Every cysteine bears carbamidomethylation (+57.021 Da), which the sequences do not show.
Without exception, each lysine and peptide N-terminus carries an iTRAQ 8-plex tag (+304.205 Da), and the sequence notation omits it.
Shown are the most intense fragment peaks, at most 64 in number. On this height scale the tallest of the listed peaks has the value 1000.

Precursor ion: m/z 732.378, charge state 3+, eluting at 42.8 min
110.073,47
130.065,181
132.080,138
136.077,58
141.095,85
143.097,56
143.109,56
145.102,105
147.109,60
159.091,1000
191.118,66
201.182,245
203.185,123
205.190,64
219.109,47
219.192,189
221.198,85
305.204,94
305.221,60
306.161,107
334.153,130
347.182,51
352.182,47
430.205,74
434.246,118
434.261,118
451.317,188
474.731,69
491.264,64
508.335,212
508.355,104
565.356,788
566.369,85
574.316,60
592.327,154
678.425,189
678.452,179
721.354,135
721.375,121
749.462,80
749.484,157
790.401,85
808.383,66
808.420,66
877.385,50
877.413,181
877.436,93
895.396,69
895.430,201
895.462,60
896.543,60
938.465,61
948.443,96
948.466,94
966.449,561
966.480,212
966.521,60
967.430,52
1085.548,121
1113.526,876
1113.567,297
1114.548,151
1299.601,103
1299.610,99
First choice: EGTESSAFWFALGGK
Estimated confidence: 99%
Alternatives: -
Bond coverage: 13 of 14
Observed mass: 2194.112 Da
Residues whose order the peaks leave open: G2-T3
Peak annotations:
110.073,47 "?"
130.065,181 "?"
132.080,138 "?"
136.077,58 "?"
141.095,85 "?"
143.097,56 "?"
143.109,56 "?"
145.102,105 "?"
147.109,60 "?"
159.091,1000 "immonium W"
191.118,66 "?"
201.182,245 "?"
203.185,123 "?"
205.190,64 "?"
219.109,47 "?"
219.192,189 "?"
221.198,85 "?"
305.204,94 "?"
305.221,60 "?"
306.161,107 "int FW-CO"
334.153,130 "int FW"
347.182,51 "?"
352.182,47 "?"
430.205,74 "?"
434.246,118 "?"
434.261,118 "b1"
451.317,188 "y1"
474.731,69 "?"
491.264,64 "?"
508.335,212 "y2"
508.355,104 "?"
565.356,788 "y3"
566.369,85 "?"
574.316,60 "b3-H2O"
592.327,154 "b3"
678.425,189 "?"
678.452,179 "y4"
721.354,135 "?"
721.375,121 "b4"
749.462,80 "?"
749.484,157 "y5"
790.401,85 "b5-H2O"
808.383,66 "b5"
808.420,66 "?"
877.385,50 "?"
877.413,181 "b6-H2O"
877.436,93 "?"
895.396,69 "?"
895.430,201 "b6"
895.462,60 "?"
896.543,60 "y6"
938.465,61 "?"
948.443,96 "?"
948.466,94 "b7-H2O"
966.449,561 "?"
966.480,212 "b7"
966.521,60 "?"
967.430,52 "?"
1085.548,121 "?"
1113.526,876 "b8"
1113.567,297 "?"
1114.548,151 "?"
1299.601,103 "?"
1299.610,99 "b9"

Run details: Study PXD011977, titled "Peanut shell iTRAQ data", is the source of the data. The sample was sourced from Arachis hypogaea. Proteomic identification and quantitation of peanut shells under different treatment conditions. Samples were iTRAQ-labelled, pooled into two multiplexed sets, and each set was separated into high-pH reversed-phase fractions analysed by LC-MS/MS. Peptides were generated by digestion with trypsin. Instrument: TripleTOF 5600.